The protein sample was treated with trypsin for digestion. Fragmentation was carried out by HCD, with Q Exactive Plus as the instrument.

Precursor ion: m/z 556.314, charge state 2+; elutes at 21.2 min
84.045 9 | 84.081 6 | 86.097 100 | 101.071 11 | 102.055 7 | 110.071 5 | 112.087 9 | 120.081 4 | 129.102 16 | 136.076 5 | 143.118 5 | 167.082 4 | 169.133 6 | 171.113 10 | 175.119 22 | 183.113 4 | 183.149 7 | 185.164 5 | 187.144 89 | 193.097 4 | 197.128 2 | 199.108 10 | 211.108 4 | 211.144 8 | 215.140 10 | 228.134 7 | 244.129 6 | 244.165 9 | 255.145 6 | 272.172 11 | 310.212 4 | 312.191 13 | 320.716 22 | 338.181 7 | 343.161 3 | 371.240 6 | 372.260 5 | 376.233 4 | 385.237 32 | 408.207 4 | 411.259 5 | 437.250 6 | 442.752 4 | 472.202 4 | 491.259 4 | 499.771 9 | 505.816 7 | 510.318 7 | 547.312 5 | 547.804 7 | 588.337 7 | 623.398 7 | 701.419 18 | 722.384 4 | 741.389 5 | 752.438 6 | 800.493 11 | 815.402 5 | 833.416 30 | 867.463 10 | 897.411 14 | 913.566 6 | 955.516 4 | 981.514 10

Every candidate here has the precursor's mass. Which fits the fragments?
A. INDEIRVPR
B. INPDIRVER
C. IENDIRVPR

A = INDEIRVPR. Matched b and y fragment ions: 11 for A, 4 for B and 7 for C.

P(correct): 99%
Peak labels:
84.045 → imm(E-H2O)
86.097 → imm(L/I)
102.055 → imm(E)
112.087 → imm(R-NH3)
169.133 → int VP-CO
175.119 → y1
197.128 → int VP
211.108 → b2-NH3
228.134 → b2
255.145 → y2-NH3
272.172 → y2
320.716 → y5++
343.161 → b3
371.240 → y3
376.233 → y6-H2O++
385.237 → y6++
442.752 → y7++
472.202 → b4
491.259 → y8-NH3++
499.771 → y8++
510.318 → y4-NH3
547.312 → precursor-H2O++
547.804 → precursor-NH3++
623.398 → y5-NH3
741.389 → b6
752.438 → y6-NH3
867.463 → y7-NH3
981.514 → y8-NH3
Another precursor seems to contribute: TPLVLTDKPK [z=2] - b2 199.108, y2 244.165, b3 312.191, y3 372.260, b4 411.259, y5 588.337, y6 701.419, y8 913.566